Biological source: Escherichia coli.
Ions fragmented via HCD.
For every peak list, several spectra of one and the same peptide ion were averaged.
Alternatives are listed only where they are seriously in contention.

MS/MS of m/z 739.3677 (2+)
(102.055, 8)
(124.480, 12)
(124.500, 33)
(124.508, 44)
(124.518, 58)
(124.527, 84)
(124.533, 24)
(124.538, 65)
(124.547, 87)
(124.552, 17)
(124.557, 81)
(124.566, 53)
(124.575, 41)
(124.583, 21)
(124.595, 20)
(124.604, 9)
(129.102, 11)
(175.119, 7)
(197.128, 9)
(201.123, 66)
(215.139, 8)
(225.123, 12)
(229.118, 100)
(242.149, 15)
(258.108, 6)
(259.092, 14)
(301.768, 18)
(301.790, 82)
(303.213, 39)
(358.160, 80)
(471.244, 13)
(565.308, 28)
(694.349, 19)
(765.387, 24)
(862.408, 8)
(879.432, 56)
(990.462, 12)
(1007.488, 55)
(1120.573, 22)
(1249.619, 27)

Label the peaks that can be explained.
303.21 y2 | 565.31 y4 | 694.35 y5 | 765.39 y6 | 879.43 y7 | 1007.49 y8 | 1120.57 y9 | 1249.62 y10 | 229.12 b2 | 358.16 b3 | 471.24 b4 | 129.10 y1-H2O | 862.41 y7-NH3 | 990.46 y8-NH3 | 201.12 a2 | 102.06 Imm-E

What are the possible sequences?
  VEELQNAEFDRK, very strong

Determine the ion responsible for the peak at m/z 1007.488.
The peak at m/z 1007.488 is y8: the last 8 residues (QNAEFDRK), charge 1+.

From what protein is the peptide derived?
ATP-binding protein Uup (uup, P43672), residues 251 to 262.

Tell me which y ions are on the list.
y2, y4, y5, y6, y7, y8, y9 and y10.

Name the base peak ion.
m/z 229.118 corresponds to b2, i.e. the first 2 residues (VE), charge 1+.